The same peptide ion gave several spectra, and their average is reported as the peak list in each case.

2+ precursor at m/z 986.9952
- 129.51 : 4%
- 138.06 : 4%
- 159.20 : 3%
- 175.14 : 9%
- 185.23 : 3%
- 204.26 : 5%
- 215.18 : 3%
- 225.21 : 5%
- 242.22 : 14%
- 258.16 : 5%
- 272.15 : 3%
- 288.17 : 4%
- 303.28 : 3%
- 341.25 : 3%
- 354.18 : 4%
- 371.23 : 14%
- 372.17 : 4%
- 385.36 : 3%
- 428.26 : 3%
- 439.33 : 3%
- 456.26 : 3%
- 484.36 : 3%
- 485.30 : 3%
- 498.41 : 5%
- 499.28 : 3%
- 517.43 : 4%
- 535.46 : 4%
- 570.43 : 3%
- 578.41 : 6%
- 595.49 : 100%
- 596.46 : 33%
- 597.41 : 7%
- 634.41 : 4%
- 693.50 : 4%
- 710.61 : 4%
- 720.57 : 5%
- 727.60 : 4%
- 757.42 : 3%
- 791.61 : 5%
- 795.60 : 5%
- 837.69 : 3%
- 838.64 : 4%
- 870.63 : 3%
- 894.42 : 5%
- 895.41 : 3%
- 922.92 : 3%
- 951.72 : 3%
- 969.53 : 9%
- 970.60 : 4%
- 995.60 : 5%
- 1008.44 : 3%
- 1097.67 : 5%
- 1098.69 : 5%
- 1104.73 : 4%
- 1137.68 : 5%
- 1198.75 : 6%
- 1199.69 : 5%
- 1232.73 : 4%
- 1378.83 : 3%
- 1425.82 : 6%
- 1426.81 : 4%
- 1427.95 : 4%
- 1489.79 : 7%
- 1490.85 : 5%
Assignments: y5 595.49; y5 13C 596.46; b3 371.23; b2 242.22; y1 175.14; y8 969.53; y13 1489.79; y10 1198.75; y5-NH3 578.41; y10 13C 1199.69; y4 498.41; b2-NH3 225.21; y9 1097.67; y13 13C 1490.85; y7 838.64; y2 288.17; b3-NH3 354.18; y6 710.61; y8 13C 970.60; y6-NH3 693.50; b3 13C 372.17; a4 456.26; b4 484.36; b7-H2O 757.42
Putative peptide: LQELGSM(ox)TQMQDPPLLR, firm
Intensity explained: 62%; Cleavages seen: 12 of 16; Stretches of unproven order: L1-Q2, G5-M7, P14-L15

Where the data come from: The sample was sourced from Zea mays. Fragmented using HCD. Fragment masses are of low resolution, good to about 0.5 m/z.